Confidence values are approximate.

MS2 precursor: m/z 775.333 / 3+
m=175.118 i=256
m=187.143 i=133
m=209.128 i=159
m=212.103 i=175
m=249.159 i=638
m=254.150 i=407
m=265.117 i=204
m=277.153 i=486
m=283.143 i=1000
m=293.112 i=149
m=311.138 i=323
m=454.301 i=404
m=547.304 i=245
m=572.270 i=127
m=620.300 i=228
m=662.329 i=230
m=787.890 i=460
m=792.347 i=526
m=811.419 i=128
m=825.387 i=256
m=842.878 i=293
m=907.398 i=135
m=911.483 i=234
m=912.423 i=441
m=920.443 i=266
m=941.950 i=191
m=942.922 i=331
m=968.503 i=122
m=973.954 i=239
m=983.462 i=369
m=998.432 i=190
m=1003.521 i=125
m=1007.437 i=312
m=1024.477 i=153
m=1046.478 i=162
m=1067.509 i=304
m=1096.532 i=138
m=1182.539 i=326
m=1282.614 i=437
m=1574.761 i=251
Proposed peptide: FYEAEMEELDFKGDTEQSR (strong)
Modifications: none
Formula: C100H146N24O38S
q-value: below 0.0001
Protein's organism: Rattus norvegicus
Neutral mass: 2322.977 Da
Fragment ions:
m=175.118 i=256 <y1>
m=187.143 i=133 <none>
m=209.128 i=159 <none>
m=212.103 i=175 <none>
m=249.159 i=638 <none>
m=254.150 i=407 <none>
m=265.117 i=204 <none>
m=277.153 i=486 <none>
m=283.143 i=1000 <a2>
m=293.112 i=149 <none>
m=311.138 i=323 <b2>
m=454.301 i=404 <none>
m=547.304 i=245 <none>
m=572.270 i=127 <none>
m=620.300 i=228 <y5>
m=662.329 i=230 <none>
m=787.890 i=460 <none>
m=792.347 i=526 <y7>
m=811.419 i=128 <none>
m=825.387 i=256 <none>
m=842.878 i=293 <y14(2+)>
m=907.398 i=135 <y15(2+)>
m=911.483 i=234 <none>
m=912.423 i=441 <none>
m=920.443 i=266 <y8>
m=941.950 i=191 <none>
m=942.922 i=331 <y16(2+)>
m=968.503 i=122 <none>
m=973.954 i=239 <none>
m=983.462 i=369 <none>
m=998.432 i=190 <y17-H2O(2+)>
m=1003.521 i=125 <none>
m=1007.437 i=312 <y17(2+)>
m=1024.477 i=153 <none>
m=1046.478 i=162 <none>
m=1067.509 i=304 <y9>
m=1096.532 i=138 <none>
m=1182.539 i=326 <y10>
m=1282.614 i=437 <none>
m=1574.761 i=251 <none>
Apparently also in the isolation window: IYTPM[Oxidation]EYKGELASYDMQLR [z=3] - 277.153: b2 | 547.304: y4 | 662.329: y5 | 825.387: y6 | 912.423: y7 | 983.462: y8 | 1282.614: y11

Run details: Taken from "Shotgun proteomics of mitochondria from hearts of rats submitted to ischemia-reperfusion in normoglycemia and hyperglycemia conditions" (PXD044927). The sample analysed here came from Rattus norvegicus. Sample details: material: cardiac mitochondria; treatment: ex vivo ischemia-reperfusion; medium: hyperglycemic Krebs-Henseleit buffer. Digestion: trypsin. The instrument was Q Exactive HF.